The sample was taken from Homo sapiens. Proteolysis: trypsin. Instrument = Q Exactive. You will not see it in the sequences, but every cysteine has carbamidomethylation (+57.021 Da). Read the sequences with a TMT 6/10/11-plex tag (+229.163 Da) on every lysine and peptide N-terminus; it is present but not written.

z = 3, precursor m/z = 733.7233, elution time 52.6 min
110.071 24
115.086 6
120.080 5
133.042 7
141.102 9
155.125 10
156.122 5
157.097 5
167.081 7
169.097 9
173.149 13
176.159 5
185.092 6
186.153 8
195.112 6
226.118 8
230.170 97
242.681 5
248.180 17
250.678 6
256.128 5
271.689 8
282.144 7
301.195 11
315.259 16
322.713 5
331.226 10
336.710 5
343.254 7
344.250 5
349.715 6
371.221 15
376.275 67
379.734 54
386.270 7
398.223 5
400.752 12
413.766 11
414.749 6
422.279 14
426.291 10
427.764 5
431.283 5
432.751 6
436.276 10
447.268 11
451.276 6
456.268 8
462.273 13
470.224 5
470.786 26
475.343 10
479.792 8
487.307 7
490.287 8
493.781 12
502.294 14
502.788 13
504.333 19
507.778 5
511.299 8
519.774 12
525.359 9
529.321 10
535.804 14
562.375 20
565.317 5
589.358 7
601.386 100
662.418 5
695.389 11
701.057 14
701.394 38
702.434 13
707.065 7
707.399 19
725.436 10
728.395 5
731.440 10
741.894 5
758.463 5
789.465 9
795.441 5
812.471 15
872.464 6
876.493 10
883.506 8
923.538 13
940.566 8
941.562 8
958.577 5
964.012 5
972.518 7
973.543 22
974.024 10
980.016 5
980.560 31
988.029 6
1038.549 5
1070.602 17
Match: RRFS[Phospho]LCPPSSTPQK
ID confidence: 0.99
Mods: phosphorylation on S4 | Calculated mass: 2198.1437 Da | Error: +2.0 ppm | Bonds covered: 10 of 13 | Protein: Oxysterol-binding protein-related protein 5 (OSBPL5, Q9H0X9) | Taxon: Homo sapiens | Observed mass: 2198.148 Da | Stretches of unproven order: F3-C6
Labelled peaks: y1+ at 376.275, y2+ at 504.333, y3+ at 601.386, y3++ at 301.195, y4+ at 702.434, y5+ at 789.465, y6+ at 876.493, y7+ at 973.543, y8+ at 1070.602, y8++ at 535.804, b1+ at 386.270, b2++ at 271.689, y2-NH3+ at 487.307, b3-NH3++ at 336.710, b4-H3PO4+ at 758.463, b4-H3PO4++ at 379.734, b5-H3PO4++ at 436.276, precursor-H3PO4+++ at 701.057, PPS internal at 282.144, PPSST internal at 470.224, imm F at 120.080, imm C(cam) at 133.042, tag ion at 230.170